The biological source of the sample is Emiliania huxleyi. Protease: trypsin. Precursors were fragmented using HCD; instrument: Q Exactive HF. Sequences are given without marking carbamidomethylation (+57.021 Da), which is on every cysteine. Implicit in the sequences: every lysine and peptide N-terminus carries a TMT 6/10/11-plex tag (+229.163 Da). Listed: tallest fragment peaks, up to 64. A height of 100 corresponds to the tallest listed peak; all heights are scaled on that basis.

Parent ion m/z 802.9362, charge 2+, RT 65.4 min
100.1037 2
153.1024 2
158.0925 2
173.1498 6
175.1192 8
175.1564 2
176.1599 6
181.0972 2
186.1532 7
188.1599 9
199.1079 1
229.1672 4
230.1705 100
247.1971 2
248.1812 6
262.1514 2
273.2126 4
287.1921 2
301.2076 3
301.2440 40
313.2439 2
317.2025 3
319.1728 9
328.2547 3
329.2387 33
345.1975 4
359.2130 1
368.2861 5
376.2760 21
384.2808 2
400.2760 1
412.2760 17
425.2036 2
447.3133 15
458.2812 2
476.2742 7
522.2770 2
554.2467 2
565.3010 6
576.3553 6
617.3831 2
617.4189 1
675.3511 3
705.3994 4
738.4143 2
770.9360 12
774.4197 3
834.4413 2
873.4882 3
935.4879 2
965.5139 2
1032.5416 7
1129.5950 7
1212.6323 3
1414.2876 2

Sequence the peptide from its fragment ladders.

The neutral mass is 1603.858 Da for the 2+ precursor at m/z 802.9362.

Reading the y ions from the C-terminus, with water plus a proton (19.018) as the start:
y1 376.2760: +357.2582 = K(+229.16)
y2 447.3133: +71.0373 = A
y3 576.3553: +129.0420 = E
y4 705.3994: +129.0441 = E
y5 834.4413: +129.0419 = E
y6 935.4879: +101.0466 = T
y7 1032.5416: +97.0537 = P
y8 1129.5950: +97.0534 = P
From the last y ion to the intact peptide (MH+): 475.27 = a gap consistent with M(+15.99) + V, after taking off the terminal +229.16

With a proton (1.007) as the starting point, the b ladder from the N-terminus reads:
b1 329.2387: +328.2314 = V with the terminal +229.16
b2 476.2742: +147.0355 = M(+15.99)

Peptide matched to the spectrum: VM[Oxidation]PPTEEEAK, computed mass 1603.853 Da.

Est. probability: 99%
Identified fragments: 230.17 (whole tag); 301.24 (a1); 329.24 (b1); 376.28 (y1); 412.28 (b2-CH4SO); 425.20 (internal-PPTE); 447.31 (y2); 476.27 (b2); 554.25 (internal-PPTEE); 565.30 (y8++); 576.36 (y3); 705.40 (y4); 770.94 (precursor-CH4SO++); 834.44 (y5); 935.49 (y6); 965.51 (b7-CH4SO); 1032.54 (y7); 1129.60 (y8); 1212.63 (y9-CH4SO)